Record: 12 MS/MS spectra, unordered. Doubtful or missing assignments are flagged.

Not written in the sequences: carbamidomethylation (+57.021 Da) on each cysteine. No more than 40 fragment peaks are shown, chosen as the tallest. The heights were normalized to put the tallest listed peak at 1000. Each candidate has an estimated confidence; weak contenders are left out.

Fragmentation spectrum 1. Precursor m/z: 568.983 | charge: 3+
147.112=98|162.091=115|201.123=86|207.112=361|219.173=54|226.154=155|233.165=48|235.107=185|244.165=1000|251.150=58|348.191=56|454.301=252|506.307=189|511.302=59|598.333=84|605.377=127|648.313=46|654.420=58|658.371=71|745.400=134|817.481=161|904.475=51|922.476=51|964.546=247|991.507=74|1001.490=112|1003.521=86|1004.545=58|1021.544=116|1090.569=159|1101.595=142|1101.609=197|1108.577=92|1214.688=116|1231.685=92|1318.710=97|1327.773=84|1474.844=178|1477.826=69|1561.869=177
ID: unassigned
Measured neutral mass: 1703.927 Da

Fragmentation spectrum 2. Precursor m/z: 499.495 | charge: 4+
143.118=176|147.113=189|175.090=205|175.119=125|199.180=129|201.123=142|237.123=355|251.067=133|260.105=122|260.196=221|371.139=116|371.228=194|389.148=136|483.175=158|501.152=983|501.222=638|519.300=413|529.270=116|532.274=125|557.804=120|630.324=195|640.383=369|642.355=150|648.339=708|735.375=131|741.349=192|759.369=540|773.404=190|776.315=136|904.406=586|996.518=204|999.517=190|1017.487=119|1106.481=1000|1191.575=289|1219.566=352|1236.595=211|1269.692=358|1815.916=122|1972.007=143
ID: AMKDEEK(me)MELQEMQLK, 0.15 or AMK(me)DEEKMELQEMQLK, 0.10
The fragments leave the site open.
Measured neutral mass: 1993.951 Da
Fragment annotation (top candidate): 147.113 (y1), 175.090 (a2), 260.196 (y2), 371.139 (internal QEM-H2O), 371.228 (y3-NH3), 389.148 (internal QEM), 519.300 (y4), 630.324 (y5-H2O), 648.339 (y5), 759.369 (y6-NH3), 1106.481 (b9), 1191.575 (a10), 1219.566 (b10)

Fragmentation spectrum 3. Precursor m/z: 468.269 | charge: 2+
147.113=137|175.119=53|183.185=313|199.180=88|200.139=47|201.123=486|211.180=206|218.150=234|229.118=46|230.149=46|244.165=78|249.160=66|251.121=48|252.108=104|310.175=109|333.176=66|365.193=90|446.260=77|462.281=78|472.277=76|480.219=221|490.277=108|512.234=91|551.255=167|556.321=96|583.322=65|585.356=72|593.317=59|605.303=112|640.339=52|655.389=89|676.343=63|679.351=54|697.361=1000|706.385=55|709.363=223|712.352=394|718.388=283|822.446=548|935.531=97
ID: (+26)-NVHDLLAK, 0.20 or ARVLYDAK, 0.10
The evidence is split between these peptides.
Measured neutral mass: 934.523 Da
Fragment annotation (top candidate): 147.113 (y1), 200.139 (y2-H2O), 201.123 (y2-NH3), 218.150 (y2), 605.303 (b5), 718.388 (b6), 935.531 (prec)

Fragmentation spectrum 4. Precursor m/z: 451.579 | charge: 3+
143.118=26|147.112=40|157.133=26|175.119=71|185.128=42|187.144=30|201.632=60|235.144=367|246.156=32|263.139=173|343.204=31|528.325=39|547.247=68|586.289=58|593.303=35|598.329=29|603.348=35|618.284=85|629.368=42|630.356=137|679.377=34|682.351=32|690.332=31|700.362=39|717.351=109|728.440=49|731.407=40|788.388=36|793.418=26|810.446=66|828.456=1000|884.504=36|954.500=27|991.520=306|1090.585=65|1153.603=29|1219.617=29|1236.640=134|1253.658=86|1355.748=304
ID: VYVYPQQK(me)GEK, 0.70 or VYVYPQQKGE(me)K, 0.15
The fragments leave the site open.
Measured neutral mass: 1351.715 Da
Fragment annotation (top candidate): 147.112 (y1), 235.144 (a2), 263.139 (b2), 603.348 (y5), 682.351 (internal PQQK(me)GE), 731.407 (y6), 810.446 (y7-H2O), 828.456 (y7), 991.520 (y8), 1090.585 (y9), 1253.658 (y10)

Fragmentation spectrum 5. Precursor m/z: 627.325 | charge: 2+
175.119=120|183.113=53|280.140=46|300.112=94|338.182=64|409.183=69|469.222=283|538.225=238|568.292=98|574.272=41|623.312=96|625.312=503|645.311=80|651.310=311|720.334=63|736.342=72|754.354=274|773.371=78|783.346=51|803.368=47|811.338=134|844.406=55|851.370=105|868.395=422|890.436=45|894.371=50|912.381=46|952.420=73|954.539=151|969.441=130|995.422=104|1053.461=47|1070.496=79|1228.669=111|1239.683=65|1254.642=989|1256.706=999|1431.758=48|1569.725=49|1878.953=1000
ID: (+26)-VGLNAQAACAPR, 0.35
Measured neutral mass: 1252.635 Da
Fragment annotation: 175.119 (y1), 183.113 (b2), 574.272 (y5), 645.311 (y6), 773.371 (y7), 844.406 (y8)

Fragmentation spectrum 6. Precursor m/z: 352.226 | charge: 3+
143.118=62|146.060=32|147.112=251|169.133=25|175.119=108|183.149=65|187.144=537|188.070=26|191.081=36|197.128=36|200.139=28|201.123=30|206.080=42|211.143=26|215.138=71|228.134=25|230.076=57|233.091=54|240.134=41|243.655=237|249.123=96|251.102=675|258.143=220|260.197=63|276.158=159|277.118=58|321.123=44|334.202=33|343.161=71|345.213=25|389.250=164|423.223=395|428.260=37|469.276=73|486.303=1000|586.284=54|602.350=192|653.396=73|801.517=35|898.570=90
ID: GVPVK(me)VTNVK, 0.15 or GVPVKVTNVK(me), 0.15
The fragments leave the site open.
Measured neutral mass: 1053.656 Da
Fragment annotation (top candidate): 147.112 (y1), 801.517 (y7), 898.570 (y8)

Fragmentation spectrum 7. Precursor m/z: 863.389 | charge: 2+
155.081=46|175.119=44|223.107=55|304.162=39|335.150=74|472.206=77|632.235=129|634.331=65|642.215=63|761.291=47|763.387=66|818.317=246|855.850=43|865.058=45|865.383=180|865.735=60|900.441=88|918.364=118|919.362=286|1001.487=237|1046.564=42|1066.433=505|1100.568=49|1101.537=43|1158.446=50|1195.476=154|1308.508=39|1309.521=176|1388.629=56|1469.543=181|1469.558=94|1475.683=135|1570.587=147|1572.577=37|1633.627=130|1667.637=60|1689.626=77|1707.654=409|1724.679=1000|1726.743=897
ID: SYSCQVTHEGSTVE(me)K, 0.25 or SYSCQVTHEGSTVEK(me), 0.10
The fragments leave the site open.
Measured neutral mass: 1724.763 Da
Fragment annotation (top candidate): 223.107 (a2), 634.331 (y6), 763.387 (y7), 900.441 (y8), 1001.487 (y9), 1100.568 (y10), 1388.629 (y12), 1475.683 (y13)

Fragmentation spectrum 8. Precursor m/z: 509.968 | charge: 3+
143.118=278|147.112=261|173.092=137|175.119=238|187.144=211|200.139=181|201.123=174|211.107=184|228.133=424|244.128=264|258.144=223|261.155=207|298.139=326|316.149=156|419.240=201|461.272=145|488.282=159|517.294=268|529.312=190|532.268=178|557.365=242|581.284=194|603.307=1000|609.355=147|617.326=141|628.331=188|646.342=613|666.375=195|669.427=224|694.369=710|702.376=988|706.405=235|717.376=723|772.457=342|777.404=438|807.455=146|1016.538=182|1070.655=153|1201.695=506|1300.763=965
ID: VQVMGK(me)VPTISINK, 0.85
Measured neutral mass: 1526.882 Da | Residues whose order the peaks leave open: V1-Q2, G5-V7, P8-I10, S11-I12
Fragment annotation: 147.112 (y1), 200.139 (a2), 211.107 (b2-NH3), 228.133 (b2), 244.128 (y2-NH3), 261.155 (y2), 461.272 (y4), 706.405 (y13-NH3^2+), 772.457 (y7), 1070.655 (y10), 1201.695 (y11), 1300.763 (y12)

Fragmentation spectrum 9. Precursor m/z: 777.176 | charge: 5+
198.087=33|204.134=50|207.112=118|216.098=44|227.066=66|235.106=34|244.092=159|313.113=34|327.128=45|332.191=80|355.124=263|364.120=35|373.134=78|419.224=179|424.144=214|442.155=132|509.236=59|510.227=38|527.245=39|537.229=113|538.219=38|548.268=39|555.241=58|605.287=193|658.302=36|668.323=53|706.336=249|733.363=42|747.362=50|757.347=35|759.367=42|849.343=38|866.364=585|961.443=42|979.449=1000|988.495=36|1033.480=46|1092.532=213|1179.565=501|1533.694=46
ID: SFENKPPAHIAASHLSEPAKPAHSQN(deam)QSNFSSYSSK, 0.25 or SFENKPPAHIAASHLSEPAKPAHSQNQSN(deam)FSSYSSK, 0.20
The fragments leave the site open.
Measured neutral mass: 3880.844 Da
Fragment annotation (top candidate): 207.112 (a2), 235.106 (b2), 658.302 (y6), 988.495 (b28^3+), 1033.480 (y19^2+)

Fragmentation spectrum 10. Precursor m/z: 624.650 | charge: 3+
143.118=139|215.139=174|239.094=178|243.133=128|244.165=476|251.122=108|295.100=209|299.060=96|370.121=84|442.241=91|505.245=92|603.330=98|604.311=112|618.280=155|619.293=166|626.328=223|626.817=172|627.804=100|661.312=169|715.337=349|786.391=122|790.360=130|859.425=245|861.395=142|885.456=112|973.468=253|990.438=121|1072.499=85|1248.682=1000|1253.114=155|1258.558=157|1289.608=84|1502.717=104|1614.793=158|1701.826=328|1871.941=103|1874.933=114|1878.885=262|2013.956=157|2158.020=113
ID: AVGDKLPECEAVCGK(me)PK, 0.30
Measured neutral mass: 1870.928 Da
Fragment annotation: 143.118 (a2), 244.165 (y2), 603.330 (y5), 715.337 (b13^2+), 885.456 (y8-NH3), 1701.826 (y15), 1871.941 (prec)

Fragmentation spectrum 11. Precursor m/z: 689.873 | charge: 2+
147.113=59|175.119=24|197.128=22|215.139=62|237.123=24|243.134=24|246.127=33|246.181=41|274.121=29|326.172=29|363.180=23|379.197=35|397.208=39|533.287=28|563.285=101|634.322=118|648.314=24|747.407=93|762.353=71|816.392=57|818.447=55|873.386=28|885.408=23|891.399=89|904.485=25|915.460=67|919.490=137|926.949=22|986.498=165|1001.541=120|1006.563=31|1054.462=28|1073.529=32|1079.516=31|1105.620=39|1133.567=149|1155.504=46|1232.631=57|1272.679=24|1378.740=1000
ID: CLVEK(me)GDVAFVK, 0.65 or CLVE(me)KGDVAFVK, 0.15 or CLVEKGD(me)VAFVK, 0.10
The fragments leave the site open.
Measured neutral mass: 1377.731 Da
Fragment annotation (top candidate): 147.113 (y1), 246.127 (a2), 246.181 (y2), 274.121 (b2), 816.392 (b7), 915.460 (b8), 986.498 (b9), 1006.563 (y9), 1105.620 (y10), 1133.567 (b10), 1232.631 (b11), 1378.740 (prec)

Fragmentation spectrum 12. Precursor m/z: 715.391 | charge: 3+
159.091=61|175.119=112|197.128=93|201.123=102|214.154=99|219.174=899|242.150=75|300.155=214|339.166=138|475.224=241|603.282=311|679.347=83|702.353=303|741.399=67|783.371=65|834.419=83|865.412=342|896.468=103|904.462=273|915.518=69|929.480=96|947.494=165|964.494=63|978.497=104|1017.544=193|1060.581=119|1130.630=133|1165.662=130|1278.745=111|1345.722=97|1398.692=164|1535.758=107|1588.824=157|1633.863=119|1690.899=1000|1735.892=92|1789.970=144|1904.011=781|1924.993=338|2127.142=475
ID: unidentified
Measured neutral mass: 2143.151 Da

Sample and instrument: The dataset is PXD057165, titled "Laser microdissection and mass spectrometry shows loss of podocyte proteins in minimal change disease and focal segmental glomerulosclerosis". Source organism: Homo sapiens. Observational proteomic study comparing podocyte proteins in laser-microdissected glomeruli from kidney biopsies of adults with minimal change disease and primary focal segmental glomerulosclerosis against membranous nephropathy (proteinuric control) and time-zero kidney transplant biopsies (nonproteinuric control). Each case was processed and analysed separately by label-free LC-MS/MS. Conditions of this sample: material: kidney glomeruli (laser-microdissected, FFPE biopsy); clinical group: membranous nephropathy. Digestion protease: trypsin. Measurements were performed with Q Exactive as the instrument.